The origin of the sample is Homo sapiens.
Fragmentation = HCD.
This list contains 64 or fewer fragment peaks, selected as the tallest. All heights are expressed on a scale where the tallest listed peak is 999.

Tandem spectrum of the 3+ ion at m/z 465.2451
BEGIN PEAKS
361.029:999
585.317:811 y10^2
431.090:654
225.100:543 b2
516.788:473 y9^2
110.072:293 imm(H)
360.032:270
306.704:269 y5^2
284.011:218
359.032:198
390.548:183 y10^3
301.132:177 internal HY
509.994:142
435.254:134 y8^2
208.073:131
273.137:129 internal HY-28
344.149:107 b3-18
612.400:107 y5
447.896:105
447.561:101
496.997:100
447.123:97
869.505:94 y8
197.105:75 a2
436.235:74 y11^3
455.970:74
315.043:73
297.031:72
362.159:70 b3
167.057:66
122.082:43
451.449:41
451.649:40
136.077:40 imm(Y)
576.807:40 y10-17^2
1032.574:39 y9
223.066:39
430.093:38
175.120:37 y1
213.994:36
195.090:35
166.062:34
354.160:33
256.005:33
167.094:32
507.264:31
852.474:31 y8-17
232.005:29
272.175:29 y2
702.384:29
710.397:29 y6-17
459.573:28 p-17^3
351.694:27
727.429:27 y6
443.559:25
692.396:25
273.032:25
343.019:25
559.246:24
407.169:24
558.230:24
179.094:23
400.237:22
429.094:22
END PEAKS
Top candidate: SHHYAADAIRPR (0.99)
Elemental formula: C60H92N22O17; Calculated mass: 1392.7011 Da; Mass error: +8.9 ppm; Protein: Probable guanine nucleotide exchange factor MCF2L2 (MCF2L2, Q86YR7); Species: Homo sapiens; Precursor neutral mass: 1392.713 Da; Order not fixed by the main ion series: A8-R10